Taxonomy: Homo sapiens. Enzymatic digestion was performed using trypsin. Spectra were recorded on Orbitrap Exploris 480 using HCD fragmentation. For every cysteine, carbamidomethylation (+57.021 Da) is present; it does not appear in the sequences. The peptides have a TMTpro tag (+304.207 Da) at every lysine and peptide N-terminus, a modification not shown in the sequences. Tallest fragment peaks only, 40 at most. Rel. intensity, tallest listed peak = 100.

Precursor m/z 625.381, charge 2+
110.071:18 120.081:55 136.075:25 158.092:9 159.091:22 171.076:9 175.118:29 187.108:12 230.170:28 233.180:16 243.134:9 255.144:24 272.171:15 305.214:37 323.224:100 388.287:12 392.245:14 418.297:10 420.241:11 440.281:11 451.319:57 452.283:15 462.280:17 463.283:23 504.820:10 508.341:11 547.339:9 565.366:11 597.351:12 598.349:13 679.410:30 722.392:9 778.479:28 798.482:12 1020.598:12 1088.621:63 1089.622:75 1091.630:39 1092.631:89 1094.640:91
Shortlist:
  FLNVLSPR	high, 99%
Modified residues: only the fixed ones
Formula: C52[13C]7H97N13[15N]2O14
Calculated monoisotopic mass: 1248.7515 Da
Backbone bonds with an ion: 6 of 7
Protein match: Insulin-like growth factor-binding protein 3 (IGFBP3, P17936)
Taxon: Homo sapiens
Assigned peaks: F immonium 120.081 | intact tag 305.214 | b3 679.410 | y1 175.118 | b4 778.479 | y2-17 255.144 | b1 452.283 | y2 272.171 | y7 798.482 | b2 565.366 | y1-17 158.092